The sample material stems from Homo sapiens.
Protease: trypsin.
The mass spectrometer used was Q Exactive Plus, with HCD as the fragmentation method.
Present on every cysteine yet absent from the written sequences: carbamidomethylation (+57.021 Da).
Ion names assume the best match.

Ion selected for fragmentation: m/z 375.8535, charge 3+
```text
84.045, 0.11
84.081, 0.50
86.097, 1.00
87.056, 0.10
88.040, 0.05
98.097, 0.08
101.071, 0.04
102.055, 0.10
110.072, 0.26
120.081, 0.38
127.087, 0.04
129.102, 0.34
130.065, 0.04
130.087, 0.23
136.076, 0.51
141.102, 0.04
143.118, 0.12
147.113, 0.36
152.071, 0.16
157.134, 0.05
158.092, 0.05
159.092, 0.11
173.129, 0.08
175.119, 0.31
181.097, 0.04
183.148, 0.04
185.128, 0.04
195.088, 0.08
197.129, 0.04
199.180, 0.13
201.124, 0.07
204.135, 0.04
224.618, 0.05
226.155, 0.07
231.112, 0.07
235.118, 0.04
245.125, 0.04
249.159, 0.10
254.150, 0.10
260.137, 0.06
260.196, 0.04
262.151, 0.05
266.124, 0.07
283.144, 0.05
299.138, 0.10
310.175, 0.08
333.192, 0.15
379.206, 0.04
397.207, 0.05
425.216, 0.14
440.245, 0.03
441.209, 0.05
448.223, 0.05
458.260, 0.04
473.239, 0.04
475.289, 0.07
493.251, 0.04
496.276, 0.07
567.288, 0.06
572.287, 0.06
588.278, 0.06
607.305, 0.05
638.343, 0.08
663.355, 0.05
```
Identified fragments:
m/z 86.097: imm L/I
m/z 84.081: imm K-NH3
m/z 147.113: y1
m/z 129.102: y1-H2O
m/z 110.072: imm H
m/z 130.087: y1-NH3
m/z 333.192: y2
m/z 159.092: imm W
m/z 87.056: imm N
m/z 266.124: b3
m/z 88.040: imm D
m/z 448.223: y3
m/z 493.251: b5
m/z 379.206: b4
m/z 101.071: a2
Likeliest peptide: AGHLNANDWK (confidence 99%)
Mods: none | Precursor error: +2.1 ppm | Bonds covered: 6 of 9 | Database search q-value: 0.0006 | Source protein: Proprotein convertase subtilisin/kexin type 5 (PCSK5, Q92824) | Protein positions: 421-430